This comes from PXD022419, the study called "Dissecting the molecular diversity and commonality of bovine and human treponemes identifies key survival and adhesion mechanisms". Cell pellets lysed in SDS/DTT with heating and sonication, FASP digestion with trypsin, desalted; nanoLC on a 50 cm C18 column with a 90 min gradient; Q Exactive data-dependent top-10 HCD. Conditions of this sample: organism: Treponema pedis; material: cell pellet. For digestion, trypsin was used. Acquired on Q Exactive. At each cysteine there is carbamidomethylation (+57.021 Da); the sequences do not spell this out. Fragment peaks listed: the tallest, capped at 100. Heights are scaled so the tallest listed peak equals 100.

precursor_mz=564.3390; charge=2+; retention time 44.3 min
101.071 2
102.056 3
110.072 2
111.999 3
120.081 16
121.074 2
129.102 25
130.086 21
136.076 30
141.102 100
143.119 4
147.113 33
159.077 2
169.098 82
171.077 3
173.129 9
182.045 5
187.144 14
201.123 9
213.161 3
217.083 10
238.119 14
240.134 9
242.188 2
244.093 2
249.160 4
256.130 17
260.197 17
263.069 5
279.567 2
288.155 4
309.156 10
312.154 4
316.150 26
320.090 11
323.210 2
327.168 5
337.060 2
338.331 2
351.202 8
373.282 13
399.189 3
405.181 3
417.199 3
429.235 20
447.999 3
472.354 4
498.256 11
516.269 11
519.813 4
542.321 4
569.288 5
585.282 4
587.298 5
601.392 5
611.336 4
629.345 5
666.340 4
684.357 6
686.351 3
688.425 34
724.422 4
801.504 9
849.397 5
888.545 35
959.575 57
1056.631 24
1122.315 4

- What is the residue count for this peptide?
  Residue count: 11.

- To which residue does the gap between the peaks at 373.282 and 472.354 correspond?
  The gap comes to 99.072. The residue that fits is valine (V), residue mass 99.068.

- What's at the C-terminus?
  Lysine, symbol K.

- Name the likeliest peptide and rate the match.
  1. APASISEVLIK: high

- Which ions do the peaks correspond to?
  [(147.113, "y1 +K"), (260.197, "y2 +I"), (373.282, "y3 +L"), (472.354, "y4 +V"), (601.392, "y5 +E"), (688.425, "y6 +S"), (801.504, "y7 +I"), (888.545, "y8 +S"), (959.575, "y9 +A"), (1056.631, "y10 +P"), (169.098, "b2 +AP"), (240.134, "b3 +A"), (327.168, "b4 +S"), (129.102, "y1-H2O"), (130.086, "y1-NH3"), (242.188, "y2-H2O"), (519.813, "y10-H2O^2"), (309.156, "b4-H2O"), (141.102, "a2"), (159.077, "internal-AS"), (173.129, "internal-SI-CO"), (201.123, "internal-SI"), (213.161, "internal-VL"), (217.083, "internal-SE"), (238.119, "internal-PAS-H2O"), (256.130, "internal-PAS"), (288.155, "internal-SIS"), (316.150, "internal-SEV"), (417.199, "internal-SISE"), (429.235, "internal-ISEV"), (102.056, "E immonium")]

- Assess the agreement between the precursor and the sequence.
  The deviation from the calculated m/z of 564.3372 is +3.3 ppm.

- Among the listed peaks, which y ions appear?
  y1, y2, y3, y4, y5, y6, y7, y8, y9 and y10.